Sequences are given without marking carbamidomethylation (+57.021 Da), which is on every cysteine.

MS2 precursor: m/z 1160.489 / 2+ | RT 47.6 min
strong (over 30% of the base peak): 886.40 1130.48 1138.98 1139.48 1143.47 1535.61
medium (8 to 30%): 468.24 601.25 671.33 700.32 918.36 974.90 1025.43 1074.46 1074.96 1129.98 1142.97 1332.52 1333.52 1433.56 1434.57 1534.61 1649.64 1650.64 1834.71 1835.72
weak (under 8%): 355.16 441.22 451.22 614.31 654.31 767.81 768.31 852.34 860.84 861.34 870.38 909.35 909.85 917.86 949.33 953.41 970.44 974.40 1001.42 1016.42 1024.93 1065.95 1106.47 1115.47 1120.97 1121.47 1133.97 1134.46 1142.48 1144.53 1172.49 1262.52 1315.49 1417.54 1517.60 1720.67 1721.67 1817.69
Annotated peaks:
  441.22 y3 +EHR
  601.25 y4 +C
  700.32 y5 +V
  886.40 y6 +W
  1001.42 y7 +D
  1115.47 y8 +N
  1172.49 y9 +G
  1332.52 y10 +C
  1433.56 y11 +T
  1534.61 y12 +T
  767.81 y12++
  1649.64 y13 +D
  1720.67 y14 +A
  860.84 y14++
  1834.71 y15 +N
  917.86 y15++
  974.40 y16++ +I
  1024.93 y17++ +T
  1074.46 y18++ +V
  671.33 b6
  1434.57 b13
  1315.49 y10-NH3
  1817.69 y15-NH3
  909.35 y15-NH3++
  1016.42 y17-NH3++
  1065.95 y18-NH3++
  355.16 b3-H2O
  468.24 b4-H2O
  654.31 b6-NH3
  870.38 b8-NH3
  970.44 b9-H2O
  1130.48 b10-H2O
  1417.54 b13-NH3
  768.31 y12++ 13C
  861.34 y14++ 13C
  909.85 y15-NH3++ 13C
  918.36 y15++ 13C
  1025.43 y17++ 13C
  1074.96 y18++ 13C
  1333.52 y10 13C
  1535.61 y12 13C
  1650.64 y13 13C
  1721.67 y14 13C
  1835.72 y15 13C
Rank 1: (carb)-EVTINADTTCGNDWVCEHR
Conf.: 0.75
Runners-up: none of these (confidence 0.25)

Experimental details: The sample is from Mus musculus. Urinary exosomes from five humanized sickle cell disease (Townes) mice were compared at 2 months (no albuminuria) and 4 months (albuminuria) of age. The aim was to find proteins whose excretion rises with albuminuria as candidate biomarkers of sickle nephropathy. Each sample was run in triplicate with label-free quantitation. Recorded for this sample: genotype: humanized sickle cell disease (Townes); material: urinary exosomes. The protease here was trypsin. The mass spectrometer used was LTQ Orbitrap, with CID as the fragmentation method.